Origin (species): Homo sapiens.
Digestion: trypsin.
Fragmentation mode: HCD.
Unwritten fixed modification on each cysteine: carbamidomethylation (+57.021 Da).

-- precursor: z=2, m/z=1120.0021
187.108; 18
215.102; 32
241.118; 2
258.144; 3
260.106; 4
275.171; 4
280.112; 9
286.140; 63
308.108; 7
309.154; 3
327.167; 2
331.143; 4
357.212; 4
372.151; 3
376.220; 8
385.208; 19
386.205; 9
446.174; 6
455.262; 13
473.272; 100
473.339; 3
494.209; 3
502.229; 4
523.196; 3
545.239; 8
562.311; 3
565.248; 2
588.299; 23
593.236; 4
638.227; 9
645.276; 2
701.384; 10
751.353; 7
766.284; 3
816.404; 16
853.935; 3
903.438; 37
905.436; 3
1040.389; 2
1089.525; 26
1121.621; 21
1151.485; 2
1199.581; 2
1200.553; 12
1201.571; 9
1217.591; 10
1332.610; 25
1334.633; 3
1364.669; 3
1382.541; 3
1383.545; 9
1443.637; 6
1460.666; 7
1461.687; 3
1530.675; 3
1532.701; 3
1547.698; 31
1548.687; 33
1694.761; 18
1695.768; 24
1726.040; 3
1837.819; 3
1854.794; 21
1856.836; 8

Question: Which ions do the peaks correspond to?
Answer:
  275.171 y2
  376.220 y3
  473.272 y4
  588.299 y5
  701.384 y6
  816.404 y7
  903.438 y8
  1089.525 y9
  1217.591 y10
  1332.610 y11
  1460.666 y12
  1547.698 y13
  1694.761 y14
  1854.794 y15
  215.102 b2
  286.140 b3
  385.208 b4
  545.239 b5
  455.262 y4-H2O
  1200.553 y10-NH3
  1443.637 y12-NH3
  1530.675 y13-NH3
  187.108 a2
  258.144 a3
  357.212 a4
  260.106 VC internal
  280.112 CF-CO internal
  308.108 CF internal
  309.154 PTQ-H2O internal
  327.167 PTQ internal
  331.143 AVC internal
  372.151 QDQ internal
  494.209 VCFS internal
  502.229 WSDL internal
  523.196 CFSQ internal
  1695.768 y14 isotope

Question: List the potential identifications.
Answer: DVAVCFSQDQWSDLDPTQK - 99%

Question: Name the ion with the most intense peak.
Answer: The peak at m/z 473.272 belongs to y4, i.e. the last 4 residues (PTQK), charge 1+.

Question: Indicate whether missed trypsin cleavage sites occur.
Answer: None.

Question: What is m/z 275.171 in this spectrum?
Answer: The ion y2 gives the peak at m/z 275.171; it corresponds to the last 2 residues (QK), charge 1+.

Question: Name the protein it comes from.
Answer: Zinc finger protein 202 (ZNF202, O95125), residues 241 to 259.